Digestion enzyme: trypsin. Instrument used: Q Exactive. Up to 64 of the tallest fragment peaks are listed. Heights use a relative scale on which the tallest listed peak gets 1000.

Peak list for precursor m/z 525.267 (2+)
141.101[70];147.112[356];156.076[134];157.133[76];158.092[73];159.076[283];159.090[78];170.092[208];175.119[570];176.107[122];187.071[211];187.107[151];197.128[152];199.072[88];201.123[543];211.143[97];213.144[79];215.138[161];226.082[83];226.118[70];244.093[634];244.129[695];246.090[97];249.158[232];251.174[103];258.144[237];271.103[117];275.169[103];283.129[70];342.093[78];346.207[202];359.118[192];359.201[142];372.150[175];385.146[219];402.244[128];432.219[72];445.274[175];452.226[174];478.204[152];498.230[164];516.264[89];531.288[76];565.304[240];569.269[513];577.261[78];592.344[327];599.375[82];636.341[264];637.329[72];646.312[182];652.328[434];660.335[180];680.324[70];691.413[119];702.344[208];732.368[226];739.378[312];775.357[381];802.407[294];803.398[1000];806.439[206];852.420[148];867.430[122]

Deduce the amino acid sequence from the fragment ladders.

A neutral mass of 1048.519 Da follows from the precursor at m/z 525.267 with charge 2+.

For the y series, read from the C-terminus and start from water plus a proton (19.018):
y1 147.112: +128.094 = K
y2 275.169: +128.057 = Q
y3 346.207: +71.038 = A
y4 445.274: +99.067 = V
y5 592.344: +147.070 = F
y6 691.413: +99.069 = V
y7 806.439: +115.026 = maybe D
Between the last y ion and the whole peptide (MH+): 243.09 = a gap that may be D + Q, or E + N, or G + W (this step gives no order)

From a start of one proton (1.007), the b ions read from the N-terminal end:
b2 244.093: +243.086 = a gap that may be D + Q, or E + N, or G + W (this step gives no order)
b3 359.118: +115.025 = maybe D
b 775.357: +416.239 = an unassigned stretch
Interval from the last b ion to the full peptide (MH+ less H2O): 256.16 = a gap that may be K + Q (this step gives no order)

Together the steps give {243.086}{115.025}VFVAQK, with each open stretch written as its mass.

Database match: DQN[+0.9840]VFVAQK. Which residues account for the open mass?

243.086 Da is DQ, whose residues add up to 243.086.
115.025 Da is N[+0.9840], whose residues add up to 115.027.
The peptide's calculated mass is 1048.519 Da.

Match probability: 0.99
Identified fragments:
y1	147.112
b2-H2O	226.082
b2	244.093
y2-NH3	258.144
y2	275.169
b3-NH3	342.093
y3	346.207
b3	359.118
y4	445.274
precursor-H2O²⁺	516.264
y5	592.344
y6	691.413
b7	775.357
y7	806.439